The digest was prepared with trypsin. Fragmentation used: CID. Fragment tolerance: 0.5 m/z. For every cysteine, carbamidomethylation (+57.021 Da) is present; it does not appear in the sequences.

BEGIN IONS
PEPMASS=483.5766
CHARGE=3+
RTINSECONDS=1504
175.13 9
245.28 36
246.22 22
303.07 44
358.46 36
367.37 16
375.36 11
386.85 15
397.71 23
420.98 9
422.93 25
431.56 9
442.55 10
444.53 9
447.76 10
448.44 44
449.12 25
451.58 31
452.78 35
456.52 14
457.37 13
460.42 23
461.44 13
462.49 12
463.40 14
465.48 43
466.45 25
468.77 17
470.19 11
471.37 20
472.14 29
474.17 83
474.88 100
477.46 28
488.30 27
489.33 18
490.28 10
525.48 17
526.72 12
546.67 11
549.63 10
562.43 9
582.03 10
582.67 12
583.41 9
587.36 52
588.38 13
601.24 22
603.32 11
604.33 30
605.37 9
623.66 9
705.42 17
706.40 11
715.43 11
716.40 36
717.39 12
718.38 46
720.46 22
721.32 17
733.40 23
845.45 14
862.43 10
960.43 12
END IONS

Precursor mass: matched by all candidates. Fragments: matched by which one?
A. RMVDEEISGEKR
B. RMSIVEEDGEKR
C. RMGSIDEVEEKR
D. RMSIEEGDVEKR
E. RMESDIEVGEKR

RMSIVEEDGEKR, listed as B. How many b and y ions does each candidate match? 7 for A, 17 for B, 4 for C, 4 for D and 8 for E.

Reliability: 99%
Annotation:
| m/z | ion |
|---|---|
| 587.36 | b5 |
| 303.07 | y2 or y5++ |
| 716.40 | b6 |
| 604.33 | y5 |
| 488.30 | b4 |
| 733.40 | y6 |
| 489.33 | y4 |
| 367.37 | y6++ |
| 845.45 | b7 |
| 588.38 | b5 M+1 |
| 960.43 | b8 |
| 717.39 | b6 M+1 |
| 862.43 | y7 |
| 605.37 | y5 M+1 |
| 175.13 | y1 |